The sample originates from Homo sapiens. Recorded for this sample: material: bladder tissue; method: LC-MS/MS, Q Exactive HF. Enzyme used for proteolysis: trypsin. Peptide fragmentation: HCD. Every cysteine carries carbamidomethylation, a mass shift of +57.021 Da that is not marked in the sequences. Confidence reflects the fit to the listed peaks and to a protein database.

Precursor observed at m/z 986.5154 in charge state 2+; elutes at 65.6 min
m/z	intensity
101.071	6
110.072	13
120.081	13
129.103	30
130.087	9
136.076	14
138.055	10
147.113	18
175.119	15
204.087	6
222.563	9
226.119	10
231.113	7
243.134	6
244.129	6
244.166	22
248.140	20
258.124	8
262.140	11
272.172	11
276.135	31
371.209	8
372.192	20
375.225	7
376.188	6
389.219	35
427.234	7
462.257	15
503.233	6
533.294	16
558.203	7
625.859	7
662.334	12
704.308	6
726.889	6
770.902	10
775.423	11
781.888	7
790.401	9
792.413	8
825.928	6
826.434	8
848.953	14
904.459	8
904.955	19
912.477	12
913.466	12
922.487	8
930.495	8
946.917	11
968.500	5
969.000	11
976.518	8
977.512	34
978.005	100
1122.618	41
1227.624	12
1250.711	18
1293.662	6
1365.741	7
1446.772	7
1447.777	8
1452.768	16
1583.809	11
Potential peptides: {"QFLMSDKPLHLEASLDK": "99%"}
PTMs: none
Elemental formula: C88H142N22O27S
Precursor error: +1.4 ppm
Species: Homo sapiens
Precursor neutral mass: 1971.016 Da
Fragment ions: 101.071 is a1; 110.072 is immonium H; 120.081 is immonium F; 129.103 is y1-18; 130.087 is y1-17; 147.113 is y1; 243.134 is int(LE); 244.129 is y2-18; 248.140 is a2; 258.124 is b2-18; 262.140 is y2; 276.135 is b2; 371.209 is b3-18; 372.192 is b3-17; 375.225 is y3; 389.219 is b3; 462.257 is y4; 503.233 is b4-17; 533.294 is y5; 625.859 is y11^2; 662.334 is y6; 704.308 is b6-18; 726.889 is y13^2; 775.423 is y7; 790.401 is b14-18^2; 792.413 is y14^2; 848.953 is y15^2; 904.459 is b16-18^2; 904.955 is b16-17^2; 912.477 is y8; 913.466 is b16^2; 922.487 is y16^2; 977.512 is prec-18^2; 978.005 is prec-17^2; 1122.618 is y10; 1250.711 is y11; 1293.662 is b11-17; 1365.741 is y12; 1452.768 is y13; 1583.809 is y14